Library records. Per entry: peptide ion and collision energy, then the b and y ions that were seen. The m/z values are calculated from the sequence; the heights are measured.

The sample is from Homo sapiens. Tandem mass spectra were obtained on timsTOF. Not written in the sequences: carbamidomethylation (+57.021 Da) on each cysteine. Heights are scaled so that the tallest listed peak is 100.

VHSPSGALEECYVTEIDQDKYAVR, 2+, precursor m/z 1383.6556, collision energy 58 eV
508.251 100 b5
565.273 76 b6
636.383 40 y5
751.410 11 y6
879.468 79 y7
994.495 55 y8

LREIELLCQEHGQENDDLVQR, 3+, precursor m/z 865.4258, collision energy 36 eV
515.330 12 y4
587.278 100 y10²⁺
630.357 82 y5
655.808 99 y11²⁺
711.364 92 b11²⁺
859.427 93 y7
864.374 32 y14²⁺
867.530 42 b7
868.425 34 b14²⁺
1173.549 53 y10
1284.662 47 b10
1310.608 52 y11

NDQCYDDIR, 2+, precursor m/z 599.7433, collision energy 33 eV
288.203 94 y2
358.136 17 b3
403.230 26 y3
518.166 29 b4
518.257 76 y4
681.230 18 b5
681.320 87 y5
841.351 100 y6
911.284 12 b7
969.409 38 y7
1084.436 22 y8

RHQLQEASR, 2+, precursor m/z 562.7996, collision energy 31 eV
294.167 70 b2
333.188 35 y3
422.226 84 b3
462.231 68 y4
663.369 67 b5
703.373 52 y6
792.411 100 b6
831.432 56 y7
968.491 24 y8

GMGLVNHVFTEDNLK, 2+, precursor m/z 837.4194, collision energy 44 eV
260.197 73 y2
359.175 61 b4
374.240 57 y3
489.267 100 y4
572.286 76 b6
618.309 7 y5
709.345 58 b7
719.357 27 y6
808.413 19 b8
866.425 67 y7
965.494 37 y8
1056.530 9 b10
1102.553 16 y9
1216.596 20 y10
1300.599 18 b12
1315.664 45 y11
1414.642 42 b13

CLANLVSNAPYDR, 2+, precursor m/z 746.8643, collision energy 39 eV
274.122 66 b2
345.159 99 b3
459.202 61 b4
550.262 100 y4
572.286 49 b5
621.299 52 y5
735.342 70 y6
822.374 98 y7
921.442 74 y8
1034.526 40 y9
1040.519 46 b10
1148.569 34 y10

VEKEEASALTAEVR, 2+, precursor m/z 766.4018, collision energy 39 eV
357.213 63 b3
474.267 54 y4
615.298 77 b5
686.336 49 b6
688.399 67 y6
759.436 30 y7
846.468 100 y8
917.505 62 y9
957.489 60 b9
1129.573 24 b11
1175.590 55 y11

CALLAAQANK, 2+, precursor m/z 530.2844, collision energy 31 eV
232.075 77 b2
332.193 63 y3
345.159 100 b3
531.289 53 y5
602.326 32 y6
715.410 68 y7
799.413 49 b8
828.494 95 y8
899.531 57 y9
913.456 32 b9

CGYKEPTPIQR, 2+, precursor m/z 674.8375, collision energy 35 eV
381.123 75 b3
509.218 73 b4
513.314 70 y4
638.260 81 b5
711.415 48 y6
836.361 11 b7
840.457 100 y7
968.552 42 y8
1046.498 35 b9

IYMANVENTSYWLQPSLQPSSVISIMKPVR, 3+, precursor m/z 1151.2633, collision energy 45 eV
408.195 29 b3
479.232 20 b4
657.384 100 y12²⁺
692.344 57 b6
721.413 63 y13²⁺
934.027 55 y17²⁺
1036.477 33 b9
1259.180 36 y22²⁺
1316.202 33 y23²⁺

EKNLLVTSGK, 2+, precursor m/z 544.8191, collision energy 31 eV
291.166 20 y3
372.188 29 b3
392.214 34 y4
491.282 28 y5
598.356 4 b5
604.366 52 y6
697.424 20 b6
717.451 43 y7
831.493 100 y8
959.588 17 y9

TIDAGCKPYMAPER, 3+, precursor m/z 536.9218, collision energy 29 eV
304.162 47 y2
330.166 50 b3
401.214 56 y3
472.251 53 y4
603.292 61 y5
604.776 68 b11²⁺
604.781 59 y10²⁺
640.300 50 y11²⁺
697.813 95 y12²⁺
766.355 34 y6
863.408 100 y7
1006.466 85 b9

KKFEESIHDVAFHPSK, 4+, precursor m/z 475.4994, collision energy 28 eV
234.145 65 y2
331.198 9 y3
468.257 11 y4
557.780 83 b9²⁺
607.314 69 b10²⁺
615.325 51 y5
619.320 86 y11²⁺
642.833 95 b11²⁺
662.351 99 b5
683.841 72 y12²⁺
686.362 89 y6
748.362 69 y13²⁺
749.383 9 b6
785.430 76 y7
821.897 100 y14²⁺
900.457 55 y8
1037.516 35 y9

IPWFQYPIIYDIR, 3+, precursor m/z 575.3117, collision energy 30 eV
288.203 50 y2
397.223 55 b3
403.230 15 y3
445.261 38 y7²⁺
544.292 46 b4
566.293 100 y4
672.350 19 b5
679.377 60 y5
792.461 43 y6
835.414 51 b6
889.514 60 y7
1045.551 55 b8
1052.578 43 y8